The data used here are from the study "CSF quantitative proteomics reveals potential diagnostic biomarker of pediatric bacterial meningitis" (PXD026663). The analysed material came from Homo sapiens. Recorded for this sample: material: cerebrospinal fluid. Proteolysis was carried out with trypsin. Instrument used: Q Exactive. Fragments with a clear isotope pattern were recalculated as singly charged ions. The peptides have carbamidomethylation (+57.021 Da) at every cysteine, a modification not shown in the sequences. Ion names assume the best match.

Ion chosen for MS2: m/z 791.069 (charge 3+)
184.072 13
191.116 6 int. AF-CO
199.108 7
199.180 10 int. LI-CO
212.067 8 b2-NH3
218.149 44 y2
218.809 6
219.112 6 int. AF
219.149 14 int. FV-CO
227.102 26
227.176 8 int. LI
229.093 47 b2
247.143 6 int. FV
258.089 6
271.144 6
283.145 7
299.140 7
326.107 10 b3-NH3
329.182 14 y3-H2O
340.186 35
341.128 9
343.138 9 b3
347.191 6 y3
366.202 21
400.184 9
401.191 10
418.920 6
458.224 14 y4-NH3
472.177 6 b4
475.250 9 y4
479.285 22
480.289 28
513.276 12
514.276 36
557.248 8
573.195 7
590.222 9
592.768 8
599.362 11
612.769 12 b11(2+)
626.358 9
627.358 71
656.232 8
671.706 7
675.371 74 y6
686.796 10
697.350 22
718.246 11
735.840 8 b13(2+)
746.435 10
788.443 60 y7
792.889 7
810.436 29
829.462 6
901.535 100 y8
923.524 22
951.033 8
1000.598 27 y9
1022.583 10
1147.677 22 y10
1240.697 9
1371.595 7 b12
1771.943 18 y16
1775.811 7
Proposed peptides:
1) NNNEKDMALTAFVLISLQEAK with a sodium ion in place of a proton (+21.982 Da); the site is not settled: strong
Source protein: Complement C3 (C3, P01024)